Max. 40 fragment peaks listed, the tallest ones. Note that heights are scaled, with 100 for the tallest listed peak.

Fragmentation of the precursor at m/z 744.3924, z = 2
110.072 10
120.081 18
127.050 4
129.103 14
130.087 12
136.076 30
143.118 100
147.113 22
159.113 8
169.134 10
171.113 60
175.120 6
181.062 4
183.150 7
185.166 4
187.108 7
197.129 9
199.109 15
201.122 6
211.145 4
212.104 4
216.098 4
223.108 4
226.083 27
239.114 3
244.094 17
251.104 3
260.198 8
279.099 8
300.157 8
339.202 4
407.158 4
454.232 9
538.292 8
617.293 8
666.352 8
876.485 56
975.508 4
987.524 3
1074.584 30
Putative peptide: GIENPTPLQDYLK
Match probability: 0.99
Modifications: none; Formula: C67H106N16O22; Error: +2.3 ppm; Intensity explained: 83%; Bond coverage: 8 of 12; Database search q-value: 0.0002; From protein: Fumarylacetoacetase (SMACR_03257, A0A8S9A425); Taxon: Sordaria macrospora; Neutral mass: 1486.770 Da
Assigned peaks: y1-H2O (129.103), y1-NH3 (130.087), imm. Y (136.076), a2 (143.118), y1 (147.113), b2 (171.113), PL-CO internal (183.150), PT internal (199.109), PL internal (211.145), NP internal (212.104), EN-CO internal (216.098), EN-H2O internal (226.083), EN internal (244.094), DY-CO internal (251.104), y2 (260.198), DY internal (279.099), b3 (300.157), PLQ internal (339.202), QDY internal (407.158), IENP internal (454.232), y4 (538.292), PLQDY internal (617.293), y5 (666.352), y7 (876.485), y9 (1074.584)

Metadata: Sample: Sordaria macrospora. The sample: material: mycelium, biotin affinity-enriched proteins; medium: Biomalt maize medium. The digesting enzyme was trypsin. Acquired on Q Exactive HF. The peak lists were processed by MaxQuant, which moves fragments of known charge to their 1+ m/z.